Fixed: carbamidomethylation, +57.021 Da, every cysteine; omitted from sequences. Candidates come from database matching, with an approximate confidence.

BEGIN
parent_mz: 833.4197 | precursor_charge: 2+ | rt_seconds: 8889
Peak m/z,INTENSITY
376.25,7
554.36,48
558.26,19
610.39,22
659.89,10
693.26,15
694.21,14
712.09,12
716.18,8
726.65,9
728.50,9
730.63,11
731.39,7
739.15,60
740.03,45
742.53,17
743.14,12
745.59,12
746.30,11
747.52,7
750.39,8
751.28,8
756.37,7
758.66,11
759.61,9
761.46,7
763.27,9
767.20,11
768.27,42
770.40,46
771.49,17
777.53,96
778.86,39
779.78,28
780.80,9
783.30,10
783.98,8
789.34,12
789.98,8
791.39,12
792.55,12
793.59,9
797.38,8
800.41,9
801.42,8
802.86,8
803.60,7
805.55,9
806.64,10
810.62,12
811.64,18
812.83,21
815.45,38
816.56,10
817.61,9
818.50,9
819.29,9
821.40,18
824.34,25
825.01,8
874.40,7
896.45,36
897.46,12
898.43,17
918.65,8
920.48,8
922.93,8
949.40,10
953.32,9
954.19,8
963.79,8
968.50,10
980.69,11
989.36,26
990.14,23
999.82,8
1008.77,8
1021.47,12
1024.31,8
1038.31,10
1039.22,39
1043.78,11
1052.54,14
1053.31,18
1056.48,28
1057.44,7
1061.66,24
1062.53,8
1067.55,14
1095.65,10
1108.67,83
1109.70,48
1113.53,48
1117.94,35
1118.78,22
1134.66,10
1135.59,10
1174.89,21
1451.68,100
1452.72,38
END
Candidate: ELEWPIQCPGAGLPV
Posterior probability: 0.90
Elemental formula: C76H116N18O22S
Bonds covered: 5 of 14
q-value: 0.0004
Termini: one end was not made by the enzyme
Ions assigned:
b13	1451.68
y11	1108.67
y11 isotope	1109.70
y8	770.40
b6	768.27
b13 isotope	1452.72
b7	896.45
b8	1056.48
parent-H2O++	824.34
y7	610.39
b4	558.26
y9	898.43
y8 isotope	771.49
b7 isotope	897.46
b6-H2O	750.39
b8 isotope	1057.44

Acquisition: Sample species: Homo sapiens. Sample conditions: method: Orbitrap Fusion Lumos, chymotrypsin digest, CID. The proteins had been digested by chymotrypsin. Dissociation method: CID. Fragment masses are of low resolution, good to about 0.5 m/z.